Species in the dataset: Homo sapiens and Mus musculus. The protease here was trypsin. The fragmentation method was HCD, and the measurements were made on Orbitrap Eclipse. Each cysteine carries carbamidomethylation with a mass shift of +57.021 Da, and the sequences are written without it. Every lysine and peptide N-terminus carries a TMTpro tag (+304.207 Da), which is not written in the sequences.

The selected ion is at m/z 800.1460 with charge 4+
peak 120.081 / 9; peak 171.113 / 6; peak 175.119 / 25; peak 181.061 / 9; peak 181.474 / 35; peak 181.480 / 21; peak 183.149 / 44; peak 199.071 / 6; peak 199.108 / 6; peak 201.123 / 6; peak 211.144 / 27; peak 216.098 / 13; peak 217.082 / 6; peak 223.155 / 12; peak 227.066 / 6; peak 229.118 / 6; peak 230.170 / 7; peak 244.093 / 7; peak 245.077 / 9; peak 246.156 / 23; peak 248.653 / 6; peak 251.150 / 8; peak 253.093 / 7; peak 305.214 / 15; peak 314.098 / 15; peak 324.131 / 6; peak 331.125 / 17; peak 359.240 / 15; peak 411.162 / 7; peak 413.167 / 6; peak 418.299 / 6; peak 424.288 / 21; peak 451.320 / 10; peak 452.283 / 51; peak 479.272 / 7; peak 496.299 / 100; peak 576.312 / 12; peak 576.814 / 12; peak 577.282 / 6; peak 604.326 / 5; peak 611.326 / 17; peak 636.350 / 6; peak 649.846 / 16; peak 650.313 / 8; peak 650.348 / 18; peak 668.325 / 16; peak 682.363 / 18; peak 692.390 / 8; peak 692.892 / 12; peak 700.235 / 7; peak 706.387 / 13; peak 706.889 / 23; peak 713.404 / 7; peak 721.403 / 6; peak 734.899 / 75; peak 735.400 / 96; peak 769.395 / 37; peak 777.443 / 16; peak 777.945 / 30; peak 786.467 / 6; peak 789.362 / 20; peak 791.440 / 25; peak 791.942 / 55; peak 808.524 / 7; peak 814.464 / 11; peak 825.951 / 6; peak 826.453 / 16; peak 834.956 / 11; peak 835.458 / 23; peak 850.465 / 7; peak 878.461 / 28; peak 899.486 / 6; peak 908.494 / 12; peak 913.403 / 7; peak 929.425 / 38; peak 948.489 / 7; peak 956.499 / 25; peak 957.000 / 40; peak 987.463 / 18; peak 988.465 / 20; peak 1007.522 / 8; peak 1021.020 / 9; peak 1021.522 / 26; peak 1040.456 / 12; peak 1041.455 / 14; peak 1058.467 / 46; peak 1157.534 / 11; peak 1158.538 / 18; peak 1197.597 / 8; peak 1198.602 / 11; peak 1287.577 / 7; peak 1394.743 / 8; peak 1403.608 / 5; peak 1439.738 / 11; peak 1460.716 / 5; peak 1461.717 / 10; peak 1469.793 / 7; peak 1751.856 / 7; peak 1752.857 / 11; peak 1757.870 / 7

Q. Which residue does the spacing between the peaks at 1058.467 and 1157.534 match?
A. Measured gap 99.067 versus residue mass 99.068: a match to valine (V).

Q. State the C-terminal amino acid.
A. That is arginine (R).

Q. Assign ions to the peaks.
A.
mz,ion
175.119,y1 +R
246.156,y2 +A
359.240,y3 +I
496.299,y4 +H
248.653,y4++
611.326,y5 +D
682.363,y6 +A
769.395,y7 +S
929.425,y8 +C
1058.467,y9 +E
1157.534,y10 +V
452.283,b1 +F
576.312,b7++
649.846,b8++ +F
706.387,b9++ +L
734.899,b10++ +G
791.440,b11++ +L
834.956,b12++ +S
956.499,b14++ +QD
1021.020,b15++ +E
479.272,y4-NH3
1040.456,y9-H2O
908.494,b5-NH3
1394.743,b9-NH3
825.951,b12-H2O++
424.288,a1
171.113,int. LG
201.123,int. LS
216.098,int. SQ
217.082,int. DE-CO
223.155,int. HI-CO
227.066,int. DE-H2O
229.118,int. EV
244.093,int. QD
245.077,int. DE
251.150,int. HI
253.093,int. DH
324.131,int. ADH
331.125,int. SQD
411.162,int. SADH
120.081,imm. F
305.214,tag ion
576.814,b7++ iso1
650.348,b8++ iso1
735.400,b10++ iso1
957.000,b14++ iso1
1041.455,y9-H2O iso1

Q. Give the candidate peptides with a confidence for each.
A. FPYGRPEFLGLSQDEVECSADHIAR (prob. 0.99)

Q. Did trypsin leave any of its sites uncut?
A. The peptide contains none.

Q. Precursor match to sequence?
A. From the calculated m/z, 800.1466, an error of -0.7 ppm follows.

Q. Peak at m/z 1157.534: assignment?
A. The ion y10 accounts for m/z 1157.534: the last 10 residues (VECSADHIAR), charge 1+.